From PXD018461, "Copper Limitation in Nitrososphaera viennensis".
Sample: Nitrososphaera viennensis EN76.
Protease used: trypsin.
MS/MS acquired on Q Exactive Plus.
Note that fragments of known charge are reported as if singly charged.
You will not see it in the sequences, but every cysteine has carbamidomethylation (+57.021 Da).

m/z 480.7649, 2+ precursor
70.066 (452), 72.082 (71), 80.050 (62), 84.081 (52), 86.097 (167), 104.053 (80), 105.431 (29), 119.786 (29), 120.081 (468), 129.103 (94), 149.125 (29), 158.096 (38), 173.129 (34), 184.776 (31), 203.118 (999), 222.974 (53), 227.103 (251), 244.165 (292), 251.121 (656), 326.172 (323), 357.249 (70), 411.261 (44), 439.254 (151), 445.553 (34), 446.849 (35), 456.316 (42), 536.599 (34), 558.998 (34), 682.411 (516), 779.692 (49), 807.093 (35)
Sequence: FMPEVLPK - secure, 99%
Modified residues: none | Molecular formula: C46H73N9O11S | Calculated monoisotopic mass: 959.5150 Da | Precursor error: +0.2 ppm | Share of listed intensity explained: 70% | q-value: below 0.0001 | From protein: Ribulose-phosphate 3-epimerase protein with N-terminal transketolase domain (tktA, A0A060HR90) | Protein positions: 455-462 | Order not fixed by the main ion series: F1-M2, P3-E4, P7-K8
Peak labels:
- 70.066: imm P
- 72.082: imm V
- 84.081: imm K-NH3
- 86.097: imm L/I
- 104.053: imm M
- 120.081: imm F
- 129.103: y1-H2O+
- 227.103: internal-PE
- 244.165: y2+
- 251.121: a2+
- 326.172: internal-PEV
- 357.249: y3+
- 439.254: internal-PEVL
- 456.316: y4+
- 682.411: y6+